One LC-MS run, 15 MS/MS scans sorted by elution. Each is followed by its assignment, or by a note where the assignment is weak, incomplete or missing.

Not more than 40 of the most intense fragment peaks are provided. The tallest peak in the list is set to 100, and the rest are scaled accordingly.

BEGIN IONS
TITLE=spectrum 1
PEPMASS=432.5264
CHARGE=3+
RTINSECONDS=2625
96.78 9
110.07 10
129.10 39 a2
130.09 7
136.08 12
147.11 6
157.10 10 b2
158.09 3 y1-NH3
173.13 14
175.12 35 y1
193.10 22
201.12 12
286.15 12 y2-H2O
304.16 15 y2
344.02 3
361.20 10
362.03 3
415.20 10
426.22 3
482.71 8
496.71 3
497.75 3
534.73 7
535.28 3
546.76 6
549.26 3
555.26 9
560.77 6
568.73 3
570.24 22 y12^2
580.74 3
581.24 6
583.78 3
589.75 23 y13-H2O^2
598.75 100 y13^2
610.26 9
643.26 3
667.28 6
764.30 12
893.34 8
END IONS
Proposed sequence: VGAAVGAGAGNEER + a calcium ion in place of two protons (+37.947 Da) (site open)
Estimated confidence: 40%
Not ruled out: none

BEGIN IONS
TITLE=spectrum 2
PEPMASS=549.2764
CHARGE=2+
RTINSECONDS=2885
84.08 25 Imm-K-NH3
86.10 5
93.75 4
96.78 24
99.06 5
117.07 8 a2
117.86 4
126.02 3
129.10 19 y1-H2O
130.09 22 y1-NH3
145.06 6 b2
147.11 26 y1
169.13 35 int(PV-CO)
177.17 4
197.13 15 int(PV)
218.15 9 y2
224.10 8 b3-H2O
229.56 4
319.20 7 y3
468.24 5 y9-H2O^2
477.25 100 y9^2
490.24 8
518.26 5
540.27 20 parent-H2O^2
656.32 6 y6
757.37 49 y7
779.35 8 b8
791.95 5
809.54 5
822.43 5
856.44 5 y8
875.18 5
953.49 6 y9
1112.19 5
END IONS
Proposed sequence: GSPVTTVDTAK, carrying a sodium ion in place of a proton (+21.982 Da) at an undetermined site
Estimated confidence: 90%
Not ruled out: none
From protein: Catecholate siderophore receptor Fiu (fiu, Q8X7W7) | Protein positions: 498-508 | Species: Escherichia coli

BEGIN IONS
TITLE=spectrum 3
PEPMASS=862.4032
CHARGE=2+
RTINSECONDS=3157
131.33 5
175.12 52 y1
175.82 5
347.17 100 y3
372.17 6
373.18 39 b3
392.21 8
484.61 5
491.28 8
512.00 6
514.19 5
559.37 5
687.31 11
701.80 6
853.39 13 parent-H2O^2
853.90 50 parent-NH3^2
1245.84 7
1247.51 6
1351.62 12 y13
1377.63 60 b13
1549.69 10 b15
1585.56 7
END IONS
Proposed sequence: RTDAQNTAAYIGN[Deamidated]GDR
Estimated confidence: 60%
Not ruled out: none

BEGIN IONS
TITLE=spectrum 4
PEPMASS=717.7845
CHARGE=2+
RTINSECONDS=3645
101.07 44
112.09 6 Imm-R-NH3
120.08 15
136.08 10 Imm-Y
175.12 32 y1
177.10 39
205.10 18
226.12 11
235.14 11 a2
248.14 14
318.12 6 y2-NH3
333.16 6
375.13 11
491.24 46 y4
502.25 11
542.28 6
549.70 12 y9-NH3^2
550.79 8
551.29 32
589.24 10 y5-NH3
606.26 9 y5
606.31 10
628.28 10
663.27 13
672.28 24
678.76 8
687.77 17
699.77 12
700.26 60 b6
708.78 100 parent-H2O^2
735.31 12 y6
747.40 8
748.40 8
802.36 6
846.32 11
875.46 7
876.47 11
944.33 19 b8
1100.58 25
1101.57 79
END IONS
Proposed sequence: YVGNIDEDGVC[Carbamidomethyl]R and a calcium ion in place of two protons (+37.947 Da), position not fixed by the fragments
Estimated confidence: 40%
Not ruled out: none

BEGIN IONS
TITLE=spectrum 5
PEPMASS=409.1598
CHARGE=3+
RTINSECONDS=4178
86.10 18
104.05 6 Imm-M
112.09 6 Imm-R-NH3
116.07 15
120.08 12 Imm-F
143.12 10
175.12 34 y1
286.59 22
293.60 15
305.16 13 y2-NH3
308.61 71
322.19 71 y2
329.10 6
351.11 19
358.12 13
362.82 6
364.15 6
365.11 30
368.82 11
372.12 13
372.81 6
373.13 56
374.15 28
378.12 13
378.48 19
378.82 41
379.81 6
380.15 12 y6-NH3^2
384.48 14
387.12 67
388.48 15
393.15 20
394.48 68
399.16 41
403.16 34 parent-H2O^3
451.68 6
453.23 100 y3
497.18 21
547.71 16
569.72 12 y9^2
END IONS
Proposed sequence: STC[Carbamidomethyl]TGVEMFR with a calcium ion in place of two protons (+37.947 Da) (unlocalised)
Estimated confidence: 40%
Not ruled out: none

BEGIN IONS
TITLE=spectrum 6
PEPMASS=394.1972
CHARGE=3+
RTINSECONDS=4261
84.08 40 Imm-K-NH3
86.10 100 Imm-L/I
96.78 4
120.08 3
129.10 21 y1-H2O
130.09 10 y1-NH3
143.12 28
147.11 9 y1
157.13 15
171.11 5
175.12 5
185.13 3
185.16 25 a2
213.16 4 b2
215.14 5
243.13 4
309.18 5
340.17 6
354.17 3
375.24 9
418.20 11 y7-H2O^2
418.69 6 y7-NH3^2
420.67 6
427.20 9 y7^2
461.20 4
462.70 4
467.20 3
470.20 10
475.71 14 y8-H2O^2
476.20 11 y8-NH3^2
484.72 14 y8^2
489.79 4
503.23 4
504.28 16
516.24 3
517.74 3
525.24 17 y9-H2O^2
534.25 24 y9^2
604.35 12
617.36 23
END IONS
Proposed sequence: LVDIVEPTEK with a calcium ion in place of two protons (+37.947 Da); the site is not settled
Estimated confidence: 35%
Not ruled out: none

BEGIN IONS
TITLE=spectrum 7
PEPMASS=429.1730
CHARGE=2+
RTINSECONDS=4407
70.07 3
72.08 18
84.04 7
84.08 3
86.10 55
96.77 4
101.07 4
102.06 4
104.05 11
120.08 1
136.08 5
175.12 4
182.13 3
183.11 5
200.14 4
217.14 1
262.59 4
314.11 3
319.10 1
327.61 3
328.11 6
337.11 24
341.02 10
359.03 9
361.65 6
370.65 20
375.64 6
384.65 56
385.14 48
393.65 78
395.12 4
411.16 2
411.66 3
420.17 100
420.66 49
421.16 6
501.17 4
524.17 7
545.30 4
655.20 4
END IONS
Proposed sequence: unknown

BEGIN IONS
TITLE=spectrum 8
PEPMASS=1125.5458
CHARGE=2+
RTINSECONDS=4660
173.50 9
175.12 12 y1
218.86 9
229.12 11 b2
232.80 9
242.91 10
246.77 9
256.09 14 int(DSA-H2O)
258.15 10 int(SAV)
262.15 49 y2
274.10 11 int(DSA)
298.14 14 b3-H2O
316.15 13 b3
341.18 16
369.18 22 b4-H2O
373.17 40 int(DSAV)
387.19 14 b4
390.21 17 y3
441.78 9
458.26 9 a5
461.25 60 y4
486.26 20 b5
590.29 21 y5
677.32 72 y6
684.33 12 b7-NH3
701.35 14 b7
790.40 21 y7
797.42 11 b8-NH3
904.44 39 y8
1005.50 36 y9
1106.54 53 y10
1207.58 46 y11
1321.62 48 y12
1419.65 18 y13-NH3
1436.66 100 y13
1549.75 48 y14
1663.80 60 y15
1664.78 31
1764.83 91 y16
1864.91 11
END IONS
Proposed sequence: LDSAVTNLN[Deamidated]NTTTNLSEAQSR
Estimated confidence: 90%
Not ruled out: LDSAVTNLNN[Deamidated]TTTNLSEAQSR (prob. 5%)
Theoretical neutral mass: 2249.0771 Da | From protein: Flagellin (fliC, P04949) | Protein positions: 435-455 | Species: Escherichia coli | Order taken from the database: L1-D2

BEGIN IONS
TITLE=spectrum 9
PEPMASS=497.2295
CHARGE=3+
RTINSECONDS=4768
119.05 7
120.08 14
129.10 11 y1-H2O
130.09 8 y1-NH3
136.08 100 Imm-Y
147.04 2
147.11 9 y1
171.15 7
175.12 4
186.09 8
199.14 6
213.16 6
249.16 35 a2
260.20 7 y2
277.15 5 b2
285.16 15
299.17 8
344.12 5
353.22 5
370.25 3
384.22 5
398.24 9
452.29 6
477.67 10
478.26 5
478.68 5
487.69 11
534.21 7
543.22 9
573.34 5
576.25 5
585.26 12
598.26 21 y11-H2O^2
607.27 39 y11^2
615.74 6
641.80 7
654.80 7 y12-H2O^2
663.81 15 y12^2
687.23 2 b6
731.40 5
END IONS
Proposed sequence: YLGGEELTEAEIK with a calcium ion in place of two protons (+37.947 Da); the site is not settled
Estimated confidence: 40%
Not ruled out: none

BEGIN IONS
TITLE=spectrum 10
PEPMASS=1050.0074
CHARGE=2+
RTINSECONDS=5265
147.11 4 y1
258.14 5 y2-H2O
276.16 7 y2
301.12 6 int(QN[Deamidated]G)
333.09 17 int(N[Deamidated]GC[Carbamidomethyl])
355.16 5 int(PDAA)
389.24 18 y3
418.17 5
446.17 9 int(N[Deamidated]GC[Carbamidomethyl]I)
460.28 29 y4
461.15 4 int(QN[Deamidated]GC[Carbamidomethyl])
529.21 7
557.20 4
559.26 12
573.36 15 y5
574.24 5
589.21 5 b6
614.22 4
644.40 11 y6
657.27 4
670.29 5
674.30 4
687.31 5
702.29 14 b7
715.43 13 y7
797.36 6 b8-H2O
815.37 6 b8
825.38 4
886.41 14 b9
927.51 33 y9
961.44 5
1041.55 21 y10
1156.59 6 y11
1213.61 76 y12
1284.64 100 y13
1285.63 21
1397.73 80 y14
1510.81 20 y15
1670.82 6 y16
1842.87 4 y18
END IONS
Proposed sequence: GAQN[Deamidated]GC[Carbamidomethyl]IIAGDNPDAALALEK
Estimated confidence: 95%
Not ruled out: none
Theoretical neutral mass: 2098.0001 Da | From protein: Carbamoyl phosphate synthase small chain (carA, P0A6F2) | Protein positions: 126-146 | Species: Escherichia coli | Order taken from the database: G1-Q3, N4-G5, P13-D14

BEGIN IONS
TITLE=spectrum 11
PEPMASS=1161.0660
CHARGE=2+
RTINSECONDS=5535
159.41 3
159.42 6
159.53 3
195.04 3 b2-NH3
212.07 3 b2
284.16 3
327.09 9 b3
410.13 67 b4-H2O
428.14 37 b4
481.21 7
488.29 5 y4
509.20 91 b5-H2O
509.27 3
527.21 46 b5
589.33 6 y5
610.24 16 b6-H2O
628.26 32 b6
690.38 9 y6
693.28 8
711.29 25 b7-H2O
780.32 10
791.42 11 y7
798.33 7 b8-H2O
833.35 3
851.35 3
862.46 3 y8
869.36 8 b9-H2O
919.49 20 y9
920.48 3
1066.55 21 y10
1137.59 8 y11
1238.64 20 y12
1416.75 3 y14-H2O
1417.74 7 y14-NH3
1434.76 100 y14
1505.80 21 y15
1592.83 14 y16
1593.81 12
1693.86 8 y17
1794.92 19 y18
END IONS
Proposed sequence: N[Ammonia-loss]NDTVTTSAPVTAFGATTTNNIK
Estimated confidence: 35%
Not ruled out: NN[Ammonia-loss]DTVTTSAPVTAFGATTTNNIK (prob. 35%)

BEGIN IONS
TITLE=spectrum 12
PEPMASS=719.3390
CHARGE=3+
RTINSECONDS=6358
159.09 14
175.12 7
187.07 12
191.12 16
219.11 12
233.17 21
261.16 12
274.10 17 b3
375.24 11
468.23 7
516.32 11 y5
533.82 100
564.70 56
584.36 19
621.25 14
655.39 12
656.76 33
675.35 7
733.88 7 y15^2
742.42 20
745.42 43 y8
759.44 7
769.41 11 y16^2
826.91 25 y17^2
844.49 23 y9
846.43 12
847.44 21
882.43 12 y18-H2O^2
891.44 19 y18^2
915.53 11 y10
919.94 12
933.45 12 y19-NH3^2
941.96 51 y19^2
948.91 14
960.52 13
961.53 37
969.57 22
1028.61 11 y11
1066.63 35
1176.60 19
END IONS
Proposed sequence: SGETEDATIADLAVGTAAGQIK, carrying a calcium ion in place of two protons (+37.947 Da) at an undetermined site
Estimated confidence: 40%
Not ruled out: none

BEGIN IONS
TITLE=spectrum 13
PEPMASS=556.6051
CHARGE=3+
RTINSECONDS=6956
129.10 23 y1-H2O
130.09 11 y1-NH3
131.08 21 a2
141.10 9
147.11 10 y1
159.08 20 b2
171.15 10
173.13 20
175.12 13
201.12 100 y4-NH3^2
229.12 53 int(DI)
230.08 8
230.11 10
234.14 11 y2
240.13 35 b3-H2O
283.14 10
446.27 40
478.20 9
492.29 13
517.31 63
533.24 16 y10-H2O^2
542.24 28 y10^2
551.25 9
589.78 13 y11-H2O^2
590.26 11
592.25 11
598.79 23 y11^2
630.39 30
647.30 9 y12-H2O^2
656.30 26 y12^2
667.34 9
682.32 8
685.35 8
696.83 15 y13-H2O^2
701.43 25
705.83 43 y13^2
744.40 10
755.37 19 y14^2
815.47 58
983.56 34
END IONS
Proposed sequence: GTVVDIPALC[Carbamidomethyl]DALASK and a calcium ion in place of two protons (+37.947 Da), position not fixed by the fragments
Estimated confidence: 40%
Not ruled out: none

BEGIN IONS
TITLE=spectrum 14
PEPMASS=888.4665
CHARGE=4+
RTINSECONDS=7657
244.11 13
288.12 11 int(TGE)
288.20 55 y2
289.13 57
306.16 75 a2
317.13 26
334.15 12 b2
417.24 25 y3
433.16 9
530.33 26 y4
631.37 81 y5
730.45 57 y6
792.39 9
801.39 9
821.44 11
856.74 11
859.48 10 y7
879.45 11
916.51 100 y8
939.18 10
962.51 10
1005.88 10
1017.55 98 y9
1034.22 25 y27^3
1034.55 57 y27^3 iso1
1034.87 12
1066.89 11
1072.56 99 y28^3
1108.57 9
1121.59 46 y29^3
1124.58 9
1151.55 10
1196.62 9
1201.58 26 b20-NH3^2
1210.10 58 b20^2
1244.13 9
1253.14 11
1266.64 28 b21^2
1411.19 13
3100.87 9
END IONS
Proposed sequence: WFDSQALMLRDSLQRWVASQITGEVTLELR as its M+2 isotope
Estimated confidence: 90%
Not ruled out: none
Theoretical neutral mass: 3547.8246 Da | From protein: Argininosuccinate synthase (argG, Q8X9M0) | Protein positions: 336-365 | Species: Escherichia coli | Order taken from the database: S4-Q20, L29-R30

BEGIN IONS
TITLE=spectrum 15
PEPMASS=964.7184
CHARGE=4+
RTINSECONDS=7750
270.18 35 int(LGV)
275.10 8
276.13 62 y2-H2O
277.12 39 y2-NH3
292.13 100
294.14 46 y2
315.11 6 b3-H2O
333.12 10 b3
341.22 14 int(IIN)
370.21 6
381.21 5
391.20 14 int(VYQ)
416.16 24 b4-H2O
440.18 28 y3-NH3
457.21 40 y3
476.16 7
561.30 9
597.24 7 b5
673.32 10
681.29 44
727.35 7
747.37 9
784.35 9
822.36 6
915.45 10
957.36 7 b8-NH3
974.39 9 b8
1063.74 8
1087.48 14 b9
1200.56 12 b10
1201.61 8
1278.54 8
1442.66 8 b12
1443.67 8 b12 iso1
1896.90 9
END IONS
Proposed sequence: NMSTYVDYIINQIDSDNKLGVGSDDTVAVGIVYQF as its M+2 isotope
Estimated confidence: 60%
Not ruled out: none

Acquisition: Species listed for the study: Escherichia coli and Bacillus subtilis subsp. subtilis 6051-HGW. Benchmark for protein-based stable isotope probing: Escherichia coli and Bacillus subtilis pure cultures were grown to saturation labeling with glucose in which 0 to 10% was replaced by single-carbon labeled 13C2 glucose (eight levels, triplicate cultures). Proteomes were measured to test algorithms estimating 13C content of peptides. Cell pellets lysed in SDS/DTT buffer at 95 °C, FASP tryptic digestion; 400-800 ng peptides on C18 precolumn and 50 cm PepMap C18 column, 140 min gradient, Q Exactive Plus, MS1 resolution 70,000, data-dependent MS/MS. Sample details: strain: K12; material: cells; medium: M9 minimal medium with glucose; treatment: glucose-2-13C labeling; dose: 0% 13C2 glucose (natural abundance). Digestion protease: trypsin. These are HCD spectra acquired on Q Exactive Plus.